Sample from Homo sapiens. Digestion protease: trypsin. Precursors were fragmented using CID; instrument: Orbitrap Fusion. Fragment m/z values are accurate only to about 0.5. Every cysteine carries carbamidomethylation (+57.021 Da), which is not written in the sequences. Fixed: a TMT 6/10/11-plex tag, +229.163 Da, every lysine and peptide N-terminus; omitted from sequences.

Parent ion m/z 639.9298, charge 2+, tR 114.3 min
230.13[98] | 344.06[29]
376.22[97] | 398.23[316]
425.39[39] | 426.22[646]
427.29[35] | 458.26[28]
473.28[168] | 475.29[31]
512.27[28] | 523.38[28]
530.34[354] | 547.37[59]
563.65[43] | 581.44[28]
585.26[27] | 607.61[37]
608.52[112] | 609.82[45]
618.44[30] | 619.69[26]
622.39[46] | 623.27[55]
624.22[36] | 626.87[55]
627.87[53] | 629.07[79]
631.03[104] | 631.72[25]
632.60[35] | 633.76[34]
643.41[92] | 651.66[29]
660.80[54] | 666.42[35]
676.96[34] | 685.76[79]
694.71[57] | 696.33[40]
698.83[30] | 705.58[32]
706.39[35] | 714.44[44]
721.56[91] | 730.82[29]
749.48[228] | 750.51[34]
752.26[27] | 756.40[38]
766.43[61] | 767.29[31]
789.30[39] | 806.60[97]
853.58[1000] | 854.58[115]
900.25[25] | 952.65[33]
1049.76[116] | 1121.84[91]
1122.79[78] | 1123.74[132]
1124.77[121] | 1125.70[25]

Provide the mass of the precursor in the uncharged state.
Multiplying (m/z − 1.00728) by 2 gives a neutral mass of 1277.845 Da.

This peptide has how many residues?
It contains 8 residues.

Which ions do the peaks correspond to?
y1 +K at 376.22; y2 +P at 473.28; y3 +G at 530.34; y4 +I at 643.41; y5 +L at 756.40; y6 +P at 853.58; y7 +V at 952.65; b2 +PV at 426.22; b3 +P at 523.38; b5 +LI at 749.48; b6 +G at 806.60; y3-H2O at 512.27; b4-H2O at 618.44; a2 at 398.23; a5 at 721.56; precursor-H2O++ at 631.03; b5 M+1 at 750.51; y6 M+1 at 854.58

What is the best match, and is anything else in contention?
PVPLIGPK (near certain)

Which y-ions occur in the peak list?
y1, y2, y3, y4, y5, y6 and y7.